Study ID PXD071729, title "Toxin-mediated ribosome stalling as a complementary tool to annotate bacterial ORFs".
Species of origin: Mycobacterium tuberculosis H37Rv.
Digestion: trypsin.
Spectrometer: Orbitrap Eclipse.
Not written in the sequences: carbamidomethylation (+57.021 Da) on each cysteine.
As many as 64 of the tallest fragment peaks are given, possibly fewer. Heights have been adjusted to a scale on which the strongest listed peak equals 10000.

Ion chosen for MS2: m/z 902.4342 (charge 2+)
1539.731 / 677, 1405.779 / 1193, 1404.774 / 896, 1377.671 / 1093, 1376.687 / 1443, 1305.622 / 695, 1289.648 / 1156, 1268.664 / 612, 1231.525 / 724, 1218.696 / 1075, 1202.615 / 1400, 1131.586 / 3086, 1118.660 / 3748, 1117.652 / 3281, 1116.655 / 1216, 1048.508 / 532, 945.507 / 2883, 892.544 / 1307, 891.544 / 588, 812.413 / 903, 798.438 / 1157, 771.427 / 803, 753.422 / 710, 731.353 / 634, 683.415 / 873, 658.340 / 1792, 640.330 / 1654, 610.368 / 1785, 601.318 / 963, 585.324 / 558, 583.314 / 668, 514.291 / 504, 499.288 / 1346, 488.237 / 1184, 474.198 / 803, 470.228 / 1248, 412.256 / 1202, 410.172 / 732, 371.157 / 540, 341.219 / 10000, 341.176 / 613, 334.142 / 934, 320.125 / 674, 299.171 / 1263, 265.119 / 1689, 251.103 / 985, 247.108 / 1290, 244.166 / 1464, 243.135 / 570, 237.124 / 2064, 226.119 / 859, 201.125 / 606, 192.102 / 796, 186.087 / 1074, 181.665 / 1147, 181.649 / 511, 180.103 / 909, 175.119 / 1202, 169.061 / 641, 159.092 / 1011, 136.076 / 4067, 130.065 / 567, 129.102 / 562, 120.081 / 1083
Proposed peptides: {"YTYSSAWFDAISAPPK": "99%"}
Calculated monoisotopic mass: 1802.8516 Da
Error: +1.3 ppm
Intensity explained: 49%
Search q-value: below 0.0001
Protein: Decaprenylphosphoryl-beta-D-ribose oxidase (dprE1, P9WJF1)
Species: Mycobacterium tuberculosis
Precursor neutral mass: 1802.854 Da
Stretches of unproven order: Y1-T2, A10-I11, P15-K16
Ion assignments: 244.17 is y2; 341.22 is y3; 412.26 is y4; 499.29 is y5; 683.42 is y7; 798.44 is y8; 945.51 is y9; 1131.59 is y10; 1202.62 is y11; 1289.65 is y12; 1376.69 is y13; 265.12 is b2; 129.10 is y1-H2O; 247.11 is b2-H2O; 410.17 is b3-H2O; 237.12 is a2; 201.13 is internal IS; 251.10 is internal YS; 334.14 is internal FDA; 120.08 is immonium F; 136.08 is immonium Y; 159.09 is immonium W
Probably mixed in: ANLVWTPQPALPPQLR, charge 2, m/z 901.01; its peaks: 175.12 is y1; 186.09 is b2; 299.17 is b3; 610.37 is y5; 891.54 is y8; 1116.66 is y10